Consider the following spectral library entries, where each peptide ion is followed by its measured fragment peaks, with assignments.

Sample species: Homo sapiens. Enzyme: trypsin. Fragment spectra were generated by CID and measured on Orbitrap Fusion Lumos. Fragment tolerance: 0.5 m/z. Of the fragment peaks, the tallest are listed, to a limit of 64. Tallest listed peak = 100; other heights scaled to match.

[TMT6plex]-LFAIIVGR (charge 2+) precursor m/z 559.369
175.14 [8] y1
215.12 [9] y2-NH3
216.08 [4]
230.19 [41]
232.16 [3] y2
314.17 [12] y3-NH3
315.30 [24] a1
331.19 [5] y3
337.94 [3]
343.28 [38] b1
344.36 [5]
345.18 [5]
366.60 [3]
376.30 [13]
386.30 [10]
394.41 [5]
423.35 [5]
427.37 [3] y4-NH3
444.30 [17] y4
446.38 [4]
462.38 [7] a2
489.42 [7]
490.40 [41] b2
506.12 [4]
514.24 [3]
515.43 [3]
517.57 [4]
524.23 [3]
527.58 [5]
533.34 [9] a3
536.69 [3]
538.39 [6]
541.36 [13]
542.60 [5]
544.54 [3]
545.64 [5]
547.45 [8]
548.48 [3]
550.48 [43] prec-H2O^2+
553.57 [6]
604.45 [9]
609.27 [3]
628.49 [31] y6
629.45 [8] y6 13C
659.30 [3]
674.43 [85] b4
675.30 [7] b4 13C
724.46 [4]
732.60 [6]
742.43 [10]
759.74 [4]
760.85 [4]
775.55 [100] y7
776.35 [5] y7 13C
787.64 [86] b5
886.68 [26] b6
888.61 [25]
943.68 [26] b7
945.33 [3]
959.66 [42]
960.73 [36]
961.67 [24]
962.66 [31]
963.66 [30]
Confidence: 0.99

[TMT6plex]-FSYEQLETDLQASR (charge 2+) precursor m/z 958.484
316.24 [4] y3-NH3
349.23 [5] a1
376.27 [4]
377.22 [7] b1
461.19 [7] y4
464.35 [12] b2
505.32 [4]
556.46 [4] y5-H2O
563.73 [5]
574.39 [82] y5
599.39 [9] a3
609.36 [4] b3-H2O
618.53 [6]
627.37 [9] b3
689.38 [11] y6
728.48 [5] a4
732.45 [5]
756.49 [43] b4
773.44 [4] y7-NH3
790.43 [18] y7
856.48 [8] a5
884.48 [30] b5
898.64 [4]
899.76 [4]
908.04 [5]
918.45 [7]
919.51 [24] y8
926.69 [6]
934.37 [4]
936.61 [11]
937.76 [4]
940.67 [11]
941.49 [6]
949.61 [36] prec-H2O^2+
996.50 [4]
997.63 [26] b6
1032.59 [20] y9
1119.76 [7]
1126.65 [34] b7
1142.60 [7] y10-H2O
1143.62 [6]
1156.45 [6]
1160.68 [25] y10
1227.60 [12] b8
1245.67 [4]
1271.71 [6] y11-H2O
1279.69 [4]
1289.71 [22] y11
1324.72 [6] b9-H2O
1342.73 [100] b9
1343.66 [6] b9 13C
1452.79 [20] y12
1455.84 [10] b10
1539.79 [39] y13
1540.66 [4] y13 13C
1583.81 [12] b11
1654.95 [6] b12
1686.86 [12]
1741.98 [7] b13
1757.84 [16]
1758.91 [26]
1759.88 [12]
1760.86 [8]
1761.90 [15]
Confidence: 0.99

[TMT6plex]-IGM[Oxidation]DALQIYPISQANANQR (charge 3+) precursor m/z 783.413
303.25 [3] y2
367.42 [8] b5^2+
417.28 [15] y3
418.27 [3] y3 13C
423.97 [23] b6^2+
426.37 [3]
488.09 [39] b7^2+
489.39 [4]
530.37 [3]
541.26 [10]
542.00 [3]
544.59 [100] b8^2+
550.12 [52] y10^2+
602.37 [25] y5
603.39 [9] y5 13C
611.46 [3]
623.01 [4]
626.16 [43] b9^2+
626.99 [2]
631.68 [28] y11^2+
656.38 [2] y6-NH3
662.38 [4] b4
673.40 [23] y6
674.61 [19]
688.35 [3]
730.85 [4]
731.47 [6]
733.48 [14] b5
734.53 [8] b5 13C
748.73 [9]
752.18 [6] y13^2+
772.17 [9]
774.90 [5]
801.48 [8] y7
802.50 [6]
846.57 [10] b6
847.54 [5] b6 13C
871.49 [3] y8-NH3
874.41 [49] b14^2+
888.52 [19] y8
889.56 [11] y8 13C
931.51 [3]
966.55 [7]
967.15 [47]
974.64 [29] b7
975.64 [18] b7 13C
1001.58 [4] y9
1002.59 [3] y9 13C
1024.22 [4]
1080.67 [3] y10-H2O
1081.67 [11] y10-NH3
1082.65 [9] y10-NH3 13C
1087.76 [39] b18^2+ or b8
1088.71 [26]
1098.67 [61] y10
1099.65 [58]
1100.66 [2]
1250.79 [33] b9
1251.72 [40]
1252.62 [3]
1261.73 [9] y11
1262.75 [11]
1460.82 [2] b11
1461.89 [4]
Confidence: 0.99

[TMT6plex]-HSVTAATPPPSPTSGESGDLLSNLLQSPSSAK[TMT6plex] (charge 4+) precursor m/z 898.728
318.87 [5]
359.77 [12] y5^2+
376.31 [18] y1
398.83 [8] b6^2+
403.31 [7] y6^2+
440.43 [14] b7-H2O^2+
447.32 [10] y2
449.41 [30] b7^2+
475.77 [5]
534.39 [8] y3
621.41 [6] y4
638.62 [9] b11^2+
718.55 [91] y5
719.51 [20] y5 13C
725.45 [6] b5
796.53 [21] b6
797.47 [7] b6 13C
805.55 [52] y6
806.59 [17] y6 13C
825.74 [37]
843.81 [20]
849.83 [28]
853.61 [16]
854.49 [6]
869.51 [6] a7
873.76 [5]
876.47 [5]
879.57 [40] b7-H2O
880.62 [18] b7-H2O 13C
881.74 [8]
882.60 [5]
885.70 [7]
887.24 [7]
887.94 [6]
916.63 [6] y7-NH3
917.71 [5]
933.63 [25] y7
934.61 [8] y7 13C
941.16 [5]
953.25 [17]
959.23 [100]
980.86 [8]
989.49 [17]
990.20 [26]
1046.69 [11] y8
1047.68 [5] y8 13C
1060.50 [6]
1067.25 [5]
1116.93 [12] b21^2+
1152.13 [5]
1159.93 [8]
1217.31 [11] b23^2+
1274.01 [24] b24^2+ or y10
1300.34 [7]
1330.55 [26] b25^2+
1331.28 [7]
1348.62 [34] y25^2+
1349.28 [5]
1394.74 [26]
1429.32 [5]
1438.20 [31] b27^2+
1438.96 [6]
1890.94 [5] b18
1891.99 [6] b18 13C
Confidence: 0.99